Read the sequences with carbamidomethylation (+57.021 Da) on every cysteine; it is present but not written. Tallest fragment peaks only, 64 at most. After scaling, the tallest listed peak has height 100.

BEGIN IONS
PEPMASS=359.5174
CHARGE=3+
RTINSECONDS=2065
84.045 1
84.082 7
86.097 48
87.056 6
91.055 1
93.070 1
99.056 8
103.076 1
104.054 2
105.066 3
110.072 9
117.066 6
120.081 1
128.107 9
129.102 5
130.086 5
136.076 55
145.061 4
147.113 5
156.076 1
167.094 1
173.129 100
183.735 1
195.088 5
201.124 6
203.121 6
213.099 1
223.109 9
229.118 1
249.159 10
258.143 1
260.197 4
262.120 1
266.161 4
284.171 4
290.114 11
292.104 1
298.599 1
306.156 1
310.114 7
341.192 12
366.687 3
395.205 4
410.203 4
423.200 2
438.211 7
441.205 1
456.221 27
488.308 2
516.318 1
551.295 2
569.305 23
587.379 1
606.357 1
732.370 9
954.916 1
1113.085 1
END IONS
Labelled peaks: 147.113 y1 +K, 284.171 y2 +H, 341.192 y3 +G, 456.221 y4 +D, 569.305 y5 +I, 732.370 y6 +Y, 366.687 y6^2, 410.203 y7^2 +S, 201.124 b2 +SI, 258.143 b3 +G, 129.102 y1-18, 130.086 y1-17, 266.161 y2-18, 438.211 y4-18, 551.295 y5-18, 173.129 a2, 117.066 internal GS-28, 145.061 internal GS, 167.094 internal GH-28, 195.088 internal GH, 229.118 internal ID, 310.114 internal DGH, 423.200 internal IDGH, 84.082 immonium K-17, 86.097 immonium L/I, 110.072 immonium H, 136.076 immonium Y
Best match: SIGSYIDGHK (prob. 99%)
Modified residues: none | Molecular formula: C47H73N13O16 | Error: +0.5 ppm | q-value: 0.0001 | Protein: Ribonucleoside-diphosphate reductase subunit alpha (nrdA, P55982) | Position in protein: 254-263 | Protein's organism: Helicobacter pylori

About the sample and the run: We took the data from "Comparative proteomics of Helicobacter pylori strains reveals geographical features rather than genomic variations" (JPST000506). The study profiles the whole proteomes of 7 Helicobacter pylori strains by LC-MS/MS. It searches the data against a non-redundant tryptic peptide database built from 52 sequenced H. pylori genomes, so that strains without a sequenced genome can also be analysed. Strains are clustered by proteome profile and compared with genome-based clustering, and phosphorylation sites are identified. Experimental condition: organism: Helicobacter pylori. The peptides result from digestion with trypsin.